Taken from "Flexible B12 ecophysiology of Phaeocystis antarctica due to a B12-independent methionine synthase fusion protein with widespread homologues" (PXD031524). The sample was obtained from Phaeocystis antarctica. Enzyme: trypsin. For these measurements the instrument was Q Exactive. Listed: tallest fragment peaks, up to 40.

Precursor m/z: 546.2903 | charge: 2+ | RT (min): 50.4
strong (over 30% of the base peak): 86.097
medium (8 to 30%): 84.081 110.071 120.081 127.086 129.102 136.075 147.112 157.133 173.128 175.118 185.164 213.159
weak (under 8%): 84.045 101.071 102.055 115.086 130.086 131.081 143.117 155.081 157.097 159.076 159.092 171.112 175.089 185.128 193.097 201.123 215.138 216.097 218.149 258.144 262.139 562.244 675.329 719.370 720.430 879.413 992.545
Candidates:
- LVGFLANDDK - 0.99
PTMs: none | Formula: C49H78N12O16 | Error: +0.2 ppm | Explained intensity: 59% | Backbone bonds with an ion: 5 of 9 | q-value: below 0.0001 | Species: Phaeocystis antarctica | Neutral mass: 1090.566 Da | Residues the ladder does not order: L1-V2, G3-F4, A6-D8
Annotation:
m/z 84.081: Imm-K-NH3
m/z 86.097: Imm-L/I
m/z 120.081: Imm-F
m/z 129.102: y1-H2O
m/z 130.086: y1-NH3
m/z 147.112: y1
m/z 157.097: int. VG
m/z 157.133: int. LA-CO
m/z 185.128: int. LA
m/z 185.164: a2
m/z 213.159: b2
m/z 262.139: y2
m/z 562.244: y5
m/z 675.329: y6
m/z 879.413: y8